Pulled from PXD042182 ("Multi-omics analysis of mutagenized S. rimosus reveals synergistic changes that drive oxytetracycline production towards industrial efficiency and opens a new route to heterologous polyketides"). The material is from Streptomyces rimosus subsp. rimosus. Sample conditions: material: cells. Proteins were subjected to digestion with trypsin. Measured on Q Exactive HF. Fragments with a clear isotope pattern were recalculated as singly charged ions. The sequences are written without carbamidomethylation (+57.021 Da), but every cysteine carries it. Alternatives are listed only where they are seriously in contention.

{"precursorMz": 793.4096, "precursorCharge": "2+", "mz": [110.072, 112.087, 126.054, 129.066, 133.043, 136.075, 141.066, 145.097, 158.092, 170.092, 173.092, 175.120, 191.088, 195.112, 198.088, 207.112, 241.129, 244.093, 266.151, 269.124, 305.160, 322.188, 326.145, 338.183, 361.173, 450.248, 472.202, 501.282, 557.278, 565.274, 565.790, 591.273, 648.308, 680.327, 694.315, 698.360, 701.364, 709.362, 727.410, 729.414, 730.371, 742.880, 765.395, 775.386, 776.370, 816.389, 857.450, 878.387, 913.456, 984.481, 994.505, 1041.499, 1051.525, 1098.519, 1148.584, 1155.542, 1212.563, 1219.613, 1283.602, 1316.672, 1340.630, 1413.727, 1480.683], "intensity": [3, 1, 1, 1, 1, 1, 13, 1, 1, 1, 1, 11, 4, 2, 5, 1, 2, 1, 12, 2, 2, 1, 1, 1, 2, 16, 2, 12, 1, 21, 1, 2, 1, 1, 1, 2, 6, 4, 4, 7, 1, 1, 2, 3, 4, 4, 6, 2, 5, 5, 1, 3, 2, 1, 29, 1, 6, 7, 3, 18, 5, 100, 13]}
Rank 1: TAPPAPGHGALDSPAAR (99%)
Monoisotopic mass: 1584.8009 Da | Mass error: +2.4 ppm | Matched intensity: 56% | Cleavages seen: 10 of 16 | Neutral mass: 1584.805 Da | Order not fixed by the main ion series: G9-D12, S13-A16
Annotation:
y1+ +R	175.120
y5+	501.282
y9+	857.450
y10+ +H	994.505
y11+ +G	1051.525
y12+ +P	1148.584
y13+ +A	1219.613
y14+ +P	1316.672
y15+ +P	1413.727
y16++ +A	742.880
b2+ +TA	173.092
y1-NH3+	158.092
y12-H2O++	565.790
y15-H2O++	698.360
a2+	145.097
internal GA	129.066
internal PP	195.112
internal APP	266.151
imm(H)	110.072
imm(R-NH3)	112.087